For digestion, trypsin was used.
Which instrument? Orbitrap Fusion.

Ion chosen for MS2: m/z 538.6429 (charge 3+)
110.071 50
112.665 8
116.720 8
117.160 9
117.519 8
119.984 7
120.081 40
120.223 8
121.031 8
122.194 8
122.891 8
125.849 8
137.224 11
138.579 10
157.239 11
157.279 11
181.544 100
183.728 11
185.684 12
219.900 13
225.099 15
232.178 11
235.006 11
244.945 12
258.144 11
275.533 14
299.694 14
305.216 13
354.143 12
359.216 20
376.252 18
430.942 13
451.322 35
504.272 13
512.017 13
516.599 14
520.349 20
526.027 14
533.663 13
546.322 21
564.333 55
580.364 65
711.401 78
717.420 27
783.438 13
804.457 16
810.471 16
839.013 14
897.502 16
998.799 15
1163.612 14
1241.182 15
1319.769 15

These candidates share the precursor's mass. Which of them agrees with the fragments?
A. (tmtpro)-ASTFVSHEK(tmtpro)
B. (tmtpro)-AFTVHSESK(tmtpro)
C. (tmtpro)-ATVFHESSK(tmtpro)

A = (tmtpro)-ASTFVSHEK(tmtpro). b and y ions matched: 11 for A, 3 for B and 3 for C.

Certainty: near certain
Identified fragments:
immonium H: 110.071
immonium F: 120.081
SH internal: 225.099
intact tag: 305.216
SHE internal: 354.143
y3(2+): 359.216
b1: 376.252
y1: 451.322
b3-H2O: 546.322
b3: 564.333
y2: 580.364
b4: 711.401
y3: 717.420
y4: 804.457
b5: 810.471
b6: 897.502
b8: 1163.612